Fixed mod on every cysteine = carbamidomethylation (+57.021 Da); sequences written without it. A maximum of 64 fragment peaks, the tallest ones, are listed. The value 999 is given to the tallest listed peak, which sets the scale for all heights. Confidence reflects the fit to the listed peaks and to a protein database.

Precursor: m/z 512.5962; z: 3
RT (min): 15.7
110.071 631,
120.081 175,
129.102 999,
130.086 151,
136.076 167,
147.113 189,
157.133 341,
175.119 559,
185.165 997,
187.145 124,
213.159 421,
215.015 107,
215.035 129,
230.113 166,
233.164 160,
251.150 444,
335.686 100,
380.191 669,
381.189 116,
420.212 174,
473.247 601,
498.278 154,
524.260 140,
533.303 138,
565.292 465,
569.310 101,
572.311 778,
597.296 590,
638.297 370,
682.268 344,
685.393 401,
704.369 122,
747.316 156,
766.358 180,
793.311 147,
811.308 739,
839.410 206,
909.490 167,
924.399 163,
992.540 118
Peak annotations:
- 175.119: y1
- 473.247: y4
- 572.311: y5
- 685.393: y6
- 909.490: y8
- 597.296: y10^2
- 230.113: b3
- 565.292: y10-64^2
- 110.071: immonium H
Candidate: AGTIHM[Oxidation]SHLVSNPR (99%)
Elemental formula: C64H106N22O20S | Mass error: -0.4 ppm | Bond coverage: 7 of 13 | Organism: Nasonia vitripennis | Measured neutral mass: 1534.767 Da | Stretches of unproven order: A1-T3, H5-M6, S7-H8, S11-P13

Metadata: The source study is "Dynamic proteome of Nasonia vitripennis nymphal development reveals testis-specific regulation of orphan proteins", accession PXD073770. Biological source: Nasonia vitripennis. Enzyme: trypsin. The instrument was Q Exactive HF.